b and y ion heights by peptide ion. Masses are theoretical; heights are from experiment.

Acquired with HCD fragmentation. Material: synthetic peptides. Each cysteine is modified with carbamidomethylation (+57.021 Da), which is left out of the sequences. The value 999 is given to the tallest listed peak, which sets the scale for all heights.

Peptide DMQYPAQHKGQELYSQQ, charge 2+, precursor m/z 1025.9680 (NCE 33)
mz:147.076 int:370 [y1]
mz:247.075 int:400 [b2]
mz:275.135 int:130 [y2]
mz:362.167 int:150 [y3]
mz:375.133 int:999 [b3]
mz:525.230 int:80 [y4]
mz:538.197 int:170 [b4]
mz:635.249 int:20 [b5]
mz:638.314 int:20 [y5]
mz:642.793 int:20 [b11(2+)]
mz:706.286 int:20 [b6]
mz:707.314 int:50 [b12(2+)]
mz:757.373 int:140 [y13(2+)]
mz:763.856 int:40 [b13(2+)]
mz:834.345 int:20 [b7]
mz:838.905 int:40 [y14(2+)]
mz:845.388 int:10 [b14(2+)]
mz:888.904 int:20 [b15(2+)]
mz:952.437 int:20 [y8]
mz:952.933 int:40 [b16(2+)]
mz:968.455 int:20 [y16(2+)]
mz:971.404 int:60 [b8]
mz:1080.532 int:60 [y9]
mz:1099.499 int:60 [b9]
mz:1156.520 int:30 [b10]
mz:1217.591 int:60 [y10]
mz:1284.579 int:30 [b11]
mz:1413.622 int:20 [b12]
mz:1416.687 int:20 [y12]
mz:1513.739 int:90 [y13]
mz:1526.706 int:20 [b13]

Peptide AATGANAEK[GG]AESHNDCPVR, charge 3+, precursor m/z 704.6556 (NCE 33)
mz:137.597 int:140 [y2(2+)]
mz:143.081 int:559 [b2]
mz:175.119 int:240 [y1]
mz:371.240 int:250 [y3]
mz:372.188 int:220 [b5]
mz:531.271 int:629 [y4]
mz:592.759 int:340 [y10(2+)]
mz:713.828 int:569 [y11(2+)]
mz:760.341 int:460 [y6]
mz:778.350 int:609 [y12(2+)]
mz:813.868 int:659 [y13(2+)]
mz:870.890 int:659 [y14(2+)]
mz:897.400 int:320 [y7]
mz:906.408 int:639 [y15(2+)]
mz:934.919 int:999 [y16(2+)]
mz:984.432 int:480 [y8]
mz:985.443 int:979 [y17(2+)]
mz:1113.474 int:380 [y9]
mz:1184.511 int:559 [y10]

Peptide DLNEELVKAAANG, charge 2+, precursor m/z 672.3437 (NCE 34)
mz:190.082 int:408 [y2]
mz:229.118 int:999 [b2]
mz:261.119 int:163 [y3]
mz:343.161 int:347 [b3]
mz:403.194 int:61 [y5]
mz:472.204 int:265 [b4]
mz:531.289 int:754 [y6]
mz:601.246 int:204 [b5]
mz:630.357 int:367 [y7]
mz:714.330 int:143 [b6]
mz:743.441 int:285 [y8]
mz:813.399 int:102 [b7]
mz:872.484 int:184 [y9]
mz:1001.526 int:122 [y10]
mz:1012.531 int:143 [b9]
mz:1083.568 int:102 [b10]
mz:1115.569 int:102 [y11]

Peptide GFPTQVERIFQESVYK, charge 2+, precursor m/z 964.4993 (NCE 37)
mz:147.113 int:569 [y1]
mz:205.097 int:80 [b2]
mz:302.150 int:30 [b3]
mz:310.176 int:999 [y2]
mz:409.245 int:90 [y3]
mz:496.277 int:170 [y4]
mz:625.319 int:80 [y5]
mz:753.378 int:40 [y6]
mz:862.454 int:230 [y14(2+)]
mz:915.468 int:160 [b8]
mz:1013.530 int:40 [y8]
mz:1028.552 int:40 [b9]
mz:1169.631 int:80 [y9]
mz:1175.621 int:110 [b10]
mz:1298.674 int:160 [y10]
mz:1303.679 int:90 [b11]
mz:1397.742 int:140 [y11]
mz:1432.722 int:210 [b12]
mz:1519.754 int:190 [b13]
mz:1618.822 int:120 [b14]
mz:1626.849 int:100 [y13]
mz:1723.901 int:110 [y14]

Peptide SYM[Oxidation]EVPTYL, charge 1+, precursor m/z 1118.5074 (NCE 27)
mz:295.165 int:220 [y2]
mz:396.213 int:30 [y3]
mz:398.138 int:140 [b3]
mz:493.266 int:999 [y4]
mz:527.181 int:639 [b4]
mz:592.334 int:60 [y5]
mz:626.249 int:210 [b5]
mz:723.302 int:10 [b6]
mz:824.349 int:20 [b7]
mz:987.413 int:50 [b8]

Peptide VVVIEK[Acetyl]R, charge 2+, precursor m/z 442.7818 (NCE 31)
mz:175.119 int:60 [y1]
mz:199.144 int:350 [b2]
mz:294.179 int:10 [y4(2+)]
mz:298.213 int:40 [b3]
mz:343.713 int:20 [y5(2+)]
mz:345.224 int:180 [y2]
mz:474.267 int:220 [y3]
mz:587.351 int:420 [y4]
mz:686.420 int:999 [y5]
mz:785.488 int:100 [y6]

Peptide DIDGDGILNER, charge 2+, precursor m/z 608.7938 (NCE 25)
mz:175.119 int:50 [y1]
mz:229.118 int:420 [b2]
mz:304.162 int:70 [y2]
mz:344.145 int:150 [b3]
mz:401.167 int:50 [b4]
mz:418.204 int:200 [y3]
mz:494.738 int:130 [y9(2+)]
mz:516.194 int:70 [b5]
mz:531.289 int:529 [y4]
mz:551.280 int:120 [y10(2+)]
mz:573.215 int:60 [b6]
mz:644.373 int:80 [y5]
mz:686.299 int:90 [b7]
mz:701.394 int:340 [y6]
mz:799.383 int:20 [b8]
mz:816.421 int:120 [y7]
mz:873.442 int:320 [y8]
mz:988.469 int:999 [y9]

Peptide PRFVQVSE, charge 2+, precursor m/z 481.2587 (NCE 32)
mz:148.060 int:569 [y1]
mz:235.092 int:709 [y2]
mz:254.161 int:90 [b2]
mz:314.682 int:360 [b5(2+)]
mz:401.230 int:70 [b3]
mz:407.732 int:40 [b7(2+)]
mz:500.298 int:300 [b4]
mz:628.357 int:999 [b5]
mz:727.425 int:420 [b6]
mz:814.457 int:100 [b7]

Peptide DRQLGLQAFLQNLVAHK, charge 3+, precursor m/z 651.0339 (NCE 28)
mz:147.113 int:280 [y1]
mz:284.172 int:170 [y2]
mz:341.206 int:70 [y6(2+)]
mz:342.195 int:270 [b6(2+)]
mz:355.209 int:280 [y3]
mz:405.235 int:90 [y7(2+)]
mz:406.225 int:480 [b7(2+)]
mz:441.743 int:999 [b8(2+)]
mz:454.277 int:210 [y4]
mz:461.777 int:270 [y8(2+)]
mz:513.278 int:90 [b4]
mz:515.277 int:450 [b9(2+)]
mz:535.311 int:290 [y9(2+)]
mz:567.361 int:150 [y5]
mz:570.299 int:220 [b5]
mz:570.830 int:180 [y10(2+)]
mz:571.819 int:180 [b10(2+)]
mz:634.859 int:80 [y11(2+)]
mz:635.849 int:110 [b11(2+)]
mz:681.404 int:390 [y6]
mz:683.383 int:440 [b6]
mz:692.870 int:150 [b12(2+)]
mz:719.912 int:60 [y13(2+)]
mz:749.412 int:280 [b13(2+)]
mz:798.946 int:60 [b14(2+)]
mz:809.463 int:639 [y7]
mz:811.442 int:280 [b7]
mz:834.465 int:70 [b15(2+)]
mz:882.479 int:609 [b8]
mz:902.995 int:200 [b16(2+)]
mz:922.547 int:430 [y8]
mz:1029.548 int:370 [b9]
mz:1069.615 int:170 [y9]
mz:1140.652 int:160 [y10]
mz:1142.632 int:150 [b10]

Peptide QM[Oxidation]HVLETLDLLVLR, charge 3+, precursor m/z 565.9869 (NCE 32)
mz:175.119 int:150 [y1]
mz:250.681 int:10 [y4(2+)]
mz:288.203 int:150 [y2]
mz:313.160 int:30 [b5(2+)]
mz:377.681 int:80 [b6(2+)]
mz:387.271 int:519 [y3]
mz:413.160 int:60 [b3]
mz:428.205 int:110 [b7(2+)]
mz:484.747 int:10 [b8(2+)]
mz:500.355 int:729 [y4]
mz:512.229 int:130 [b4]
mz:542.261 int:180 [b9(2+)]
mz:598.803 int:20 [b10(2+)]
mz:613.440 int:470 [y5]
mz:625.313 int:100 [b5]
mz:728.466 int:999 [y6]
mz:754.355 int:130 [b6]
mz:841.551 int:180 [y7]
mz:855.403 int:150 [b7]
mz:942.598 int:120 [y8]
mz:1071.641 int:50 [y9]
mz:1083.514 int:100 [b9]
mz:1196.598 int:30 [b10]

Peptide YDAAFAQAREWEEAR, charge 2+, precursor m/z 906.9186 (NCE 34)
mz:175.119 int:275 [y1]
mz:246.156 int:524 [y2]
mz:279.098 int:275 [b2]
mz:350.135 int:325 [b3]
mz:375.199 int:150 [y3]
mz:421.172 int:100 [b4]
mz:504.241 int:25 [y4]
mz:568.240 int:25 [b5]
mz:623.302 int:25 [y10(2+)]
mz:690.321 int:125 [y5]
mz:696.836 int:25 [y11(2+)]
mz:767.873 int:999 [y13(2+)]
mz:819.363 int:100 [y6]
mz:1123.517 int:50 [b10]
mz:1438.639 int:75 [b12]
mz:1567.681 int:150 [b13]
mz:1638.718 int:50 [b14]

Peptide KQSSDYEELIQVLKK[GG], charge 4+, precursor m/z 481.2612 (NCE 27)
mz:257.161 int:30 [b2]
mz:261.156 int:180 [y1]
mz:273.630 int:20 [b5(2+)]
mz:301.205 int:20 [y4(2+)]
mz:319.215 int:20 [y7(3+)]
mz:344.193 int:40 [b3]
mz:355.161 int:20 [b6(2+)]
mz:365.235 int:90 [y5(2+)]
mz:389.251 int:220 [y2]
mz:419.682 int:40 [b7(2+)]
mz:421.777 int:200 [y6(2+)]
mz:431.225 int:40 [b4]
mz:478.319 int:90 [y7(2+)]
mz:484.204 int:20 [b8(2+)]
mz:502.335 int:360 [y3]
mz:542.840 int:80 [y8(2+)]
mz:546.252 int:999 [b5]
mz:601.403 int:529 [y4]
mz:607.361 int:70 [y9(2+)]
mz:709.315 int:649 [b6]
mz:729.462 int:460 [y5]
mz:838.358 int:230 [b7]
mz:842.546 int:160 [y6]
mz:955.630 int:20 [y7]
mz:967.400 int:160 [b8]
mz:1080.484 int:40 [b9]